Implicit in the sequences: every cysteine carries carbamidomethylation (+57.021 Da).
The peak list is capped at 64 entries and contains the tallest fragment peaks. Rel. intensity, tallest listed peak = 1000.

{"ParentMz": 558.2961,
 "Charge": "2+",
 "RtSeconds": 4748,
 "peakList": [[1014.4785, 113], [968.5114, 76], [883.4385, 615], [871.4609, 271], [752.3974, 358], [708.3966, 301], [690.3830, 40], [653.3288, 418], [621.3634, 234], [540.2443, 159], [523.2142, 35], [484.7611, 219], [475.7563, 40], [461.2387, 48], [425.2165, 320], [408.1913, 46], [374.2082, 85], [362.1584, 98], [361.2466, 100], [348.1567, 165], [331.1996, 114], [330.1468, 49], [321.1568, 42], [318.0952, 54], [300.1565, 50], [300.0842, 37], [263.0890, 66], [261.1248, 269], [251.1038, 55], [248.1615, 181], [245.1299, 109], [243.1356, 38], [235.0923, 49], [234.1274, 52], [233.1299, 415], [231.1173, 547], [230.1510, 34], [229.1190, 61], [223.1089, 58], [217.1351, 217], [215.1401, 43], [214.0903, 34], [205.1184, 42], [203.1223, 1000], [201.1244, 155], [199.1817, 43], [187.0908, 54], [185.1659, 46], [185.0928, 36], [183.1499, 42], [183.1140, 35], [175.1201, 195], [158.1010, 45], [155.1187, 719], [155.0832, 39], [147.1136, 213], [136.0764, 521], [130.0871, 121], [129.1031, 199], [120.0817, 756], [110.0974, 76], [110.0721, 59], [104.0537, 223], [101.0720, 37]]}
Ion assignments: {"147.1136": "y1", "248.1615": "y2", "361.2466": "y3", "621.3634": "y5", "708.3966": "y6", "871.4609": "y7", "968.5114": "y8", "484.7611": "y8^2", "245.1299": "b2", "408.1913": "b3", "129.1031": "y1-18", "130.0871": "y1-17", "230.1510": "y2-18", "690.3830": "y6-18", "475.7563": "y8-18^2", "217.1351": "a2", "330.1468": "internal PYS-18", "348.1567": "internal PYS", "374.2082": "internal PYL", "461.2387": "internal SPYL", "120.0817": "immonium F", "136.0764": "immonium Y"}
Suggested sequence: FPYSPYLTK [confident]
PTMs: none | Calculated mass: 1114.5699 Da | Mass error: +6.9 ppm | Intensity explained: 37% | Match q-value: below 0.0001 | Source protein: Dolichyl-diphosphooligosaccharide--protein glycosyltransferase subunit 1 (OST1, A0A1D8PK87) | Location: 151-159 | Observed mass: 1114.578 Da | Residues the ladder does not order: P5-Y6
Likely also present: VMMVLDSYR [z=2] - y1 175.1201, b2 231.1173, b3 362.1584, y3 425.2165, y4 540.2443, y5 653.3288, y6 752.3974, y7 883.4385, y8 1014.4785

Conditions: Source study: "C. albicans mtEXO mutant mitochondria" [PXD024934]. The sample comes from Candida albicans. The peptides result from digestion with trypsin. How were the spectra acquired? On LTQ Orbitrap Elite, using HCD.